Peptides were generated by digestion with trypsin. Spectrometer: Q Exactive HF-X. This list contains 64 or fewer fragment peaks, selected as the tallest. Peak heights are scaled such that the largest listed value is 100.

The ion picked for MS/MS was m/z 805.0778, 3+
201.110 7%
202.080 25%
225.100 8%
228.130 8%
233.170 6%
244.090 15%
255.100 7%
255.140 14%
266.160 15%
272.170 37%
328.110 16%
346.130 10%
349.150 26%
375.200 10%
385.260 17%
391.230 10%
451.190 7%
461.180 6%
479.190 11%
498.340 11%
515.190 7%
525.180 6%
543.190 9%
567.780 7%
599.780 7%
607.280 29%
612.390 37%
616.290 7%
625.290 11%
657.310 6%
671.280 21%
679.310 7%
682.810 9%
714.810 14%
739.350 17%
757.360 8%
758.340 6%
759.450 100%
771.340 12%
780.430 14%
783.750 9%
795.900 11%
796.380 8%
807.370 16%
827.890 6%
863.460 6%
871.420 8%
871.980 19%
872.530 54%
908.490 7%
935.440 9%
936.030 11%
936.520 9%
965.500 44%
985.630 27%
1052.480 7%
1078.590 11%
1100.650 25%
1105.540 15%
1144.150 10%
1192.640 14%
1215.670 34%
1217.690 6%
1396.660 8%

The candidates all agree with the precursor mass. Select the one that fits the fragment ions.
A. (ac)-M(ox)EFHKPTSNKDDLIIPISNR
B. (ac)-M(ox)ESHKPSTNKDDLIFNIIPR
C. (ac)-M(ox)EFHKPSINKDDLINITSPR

(ac)-M(ox)ESHKPSTNKDDLIFNIIPR, option B. How many b and y ions match? 0 for A, 17 for B and 2 for C.

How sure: 0.99
Fragment assignments:
m/z 225.100: internal SH
m/z 255.100: b2-64
m/z 266.160: internal HK
m/z 272.170: y2
m/z 375.200: internal IFN
m/z 385.260: y3
m/z 479.190: b4-64
m/z 498.340: y4
m/z 515.190: a4
m/z 525.180: b4-18
m/z 543.190: b4
m/z 599.780: b10^2
m/z 607.280: b5-64
m/z 612.390: y5
m/z 671.280: b5
m/z 714.810: b12^2
m/z 759.450: y6
m/z 771.340: b13^2
m/z 783.750: precursor-64^3
m/z 827.890: b14^2
m/z 863.460: y15-17^2
m/z 871.980: y15^2
m/z 872.530: y7
m/z 936.030: y16^2
m/z 985.630: y8
m/z 1100.650: y9
m/z 1215.670: y10